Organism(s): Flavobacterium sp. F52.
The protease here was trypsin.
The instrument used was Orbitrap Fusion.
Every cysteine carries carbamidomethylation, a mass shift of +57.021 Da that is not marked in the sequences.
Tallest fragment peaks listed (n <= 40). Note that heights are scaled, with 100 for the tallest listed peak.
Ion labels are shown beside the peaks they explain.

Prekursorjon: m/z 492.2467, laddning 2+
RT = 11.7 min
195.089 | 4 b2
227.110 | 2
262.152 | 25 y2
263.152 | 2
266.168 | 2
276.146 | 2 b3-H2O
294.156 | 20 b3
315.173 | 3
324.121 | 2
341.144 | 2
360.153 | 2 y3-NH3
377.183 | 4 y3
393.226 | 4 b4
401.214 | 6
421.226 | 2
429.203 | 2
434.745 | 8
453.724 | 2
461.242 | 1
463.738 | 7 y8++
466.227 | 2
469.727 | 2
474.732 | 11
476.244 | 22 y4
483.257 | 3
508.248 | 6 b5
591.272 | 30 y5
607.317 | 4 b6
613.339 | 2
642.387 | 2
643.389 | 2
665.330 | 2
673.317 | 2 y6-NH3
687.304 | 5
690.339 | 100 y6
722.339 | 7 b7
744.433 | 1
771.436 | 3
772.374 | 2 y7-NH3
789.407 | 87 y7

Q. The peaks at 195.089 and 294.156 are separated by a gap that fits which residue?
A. Delta = 99.067; match: valine (V) (residue mass 99.068).

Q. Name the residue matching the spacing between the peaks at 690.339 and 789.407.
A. It works out to 99.068, which fits valine (V) (residue mass 99.068).

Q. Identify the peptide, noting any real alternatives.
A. GHVVDVDSR (high)

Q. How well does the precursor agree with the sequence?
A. The deviation from the calculated m/z of 492.2489 is -4.4 ppm.

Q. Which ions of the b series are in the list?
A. b2, b3, b4, b5, b6 and b7.

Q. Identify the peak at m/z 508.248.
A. You are looking at b5 at m/z 508.248, which corresponds to the first 5 residues (GHVVD), charge 1+.

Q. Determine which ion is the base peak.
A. m/z 690.339 is due to y6, that is, the last 6 residues (VDVDSR), charge 1+.